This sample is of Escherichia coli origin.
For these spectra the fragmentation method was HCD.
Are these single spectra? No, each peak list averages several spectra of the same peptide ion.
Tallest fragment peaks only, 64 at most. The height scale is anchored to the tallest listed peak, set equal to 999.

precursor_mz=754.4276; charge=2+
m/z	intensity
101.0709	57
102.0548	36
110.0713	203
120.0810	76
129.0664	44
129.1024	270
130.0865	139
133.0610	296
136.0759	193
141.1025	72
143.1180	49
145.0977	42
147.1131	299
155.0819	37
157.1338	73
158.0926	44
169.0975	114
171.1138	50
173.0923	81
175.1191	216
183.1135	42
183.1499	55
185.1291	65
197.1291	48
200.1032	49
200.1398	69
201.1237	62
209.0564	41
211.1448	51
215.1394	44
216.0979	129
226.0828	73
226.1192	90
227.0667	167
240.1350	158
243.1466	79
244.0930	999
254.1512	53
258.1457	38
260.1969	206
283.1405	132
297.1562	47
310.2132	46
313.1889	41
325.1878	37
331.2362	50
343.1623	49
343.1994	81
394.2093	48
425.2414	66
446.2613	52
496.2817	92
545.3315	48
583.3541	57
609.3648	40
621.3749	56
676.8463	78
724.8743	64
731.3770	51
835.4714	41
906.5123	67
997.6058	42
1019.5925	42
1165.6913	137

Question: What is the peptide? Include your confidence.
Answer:
  DQVPANKPIVDAIK 99%

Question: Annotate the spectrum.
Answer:
- 101.0709: immonium Q
- 129.1024: y1-H2O
- 130.0865: y1-NH3
- 147.1131: y1
- 216.0979: a2
- 226.0828: b2-H2O
- 227.0667: b2-NH3
- 244.0930: b2
- 260.1969: y2
- 283.1405: int(PAN)
- 310.2132: int(PIV)
- 325.1878: int(QVP)
- 331.2362: y3
- 343.1623: b3
- 425.2414: int(PIVD)
- 446.2613: y4
- 496.2817: int(PIVDA)
- 545.3315: y5
- 583.3541: y11(2+)
- 609.3648: int(PIVDAI)
- 621.3749: int(PANKPI)
- 997.6058: y9
- 1165.6913: y11

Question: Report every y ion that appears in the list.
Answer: y1, y2, y3, y4, y5, y9 and y11.